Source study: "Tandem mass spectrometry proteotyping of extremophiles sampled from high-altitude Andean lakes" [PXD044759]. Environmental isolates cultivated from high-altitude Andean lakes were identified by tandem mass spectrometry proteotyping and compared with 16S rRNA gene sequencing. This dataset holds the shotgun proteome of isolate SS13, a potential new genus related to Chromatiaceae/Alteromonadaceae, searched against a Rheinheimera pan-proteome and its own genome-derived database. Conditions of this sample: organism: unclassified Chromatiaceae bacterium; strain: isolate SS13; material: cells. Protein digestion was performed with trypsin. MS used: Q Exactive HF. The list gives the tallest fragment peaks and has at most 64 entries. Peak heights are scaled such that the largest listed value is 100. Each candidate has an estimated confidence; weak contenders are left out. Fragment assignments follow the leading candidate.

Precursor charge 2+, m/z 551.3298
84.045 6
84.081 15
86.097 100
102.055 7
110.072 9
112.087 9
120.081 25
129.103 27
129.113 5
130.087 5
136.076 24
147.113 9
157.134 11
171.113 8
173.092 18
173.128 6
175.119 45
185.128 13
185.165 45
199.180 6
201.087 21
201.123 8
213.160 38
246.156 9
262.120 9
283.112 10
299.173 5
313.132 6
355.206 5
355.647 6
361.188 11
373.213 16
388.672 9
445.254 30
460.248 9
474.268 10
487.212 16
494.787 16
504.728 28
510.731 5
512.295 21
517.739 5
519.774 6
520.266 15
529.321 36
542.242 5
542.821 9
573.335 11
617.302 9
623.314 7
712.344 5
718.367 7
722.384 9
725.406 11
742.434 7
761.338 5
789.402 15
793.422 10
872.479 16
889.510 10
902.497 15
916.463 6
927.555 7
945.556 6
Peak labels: immonium L/I 86.10, immonium R-NH3 112.09, immonium F 120.08, immonium R 129.11, y1 175.12, a2 185.17, b2 213.16, internal FN 262.12, internal PTR 355.21, internal VFN 361.19, y7²⁺ 445.25, b4 474.27, y8²⁺ 494.79, y4-NH3 512.30, y4 529.32, parent-NH3²⁺ 542.82, b5 573.34, y6-NH3 725.41, y6 742.43, y7-NH3 872.48, y7 889.51
Assignment: LVFNVPTRR
Probability correct: 50%
Also possible: IVFNVPTRR (50%)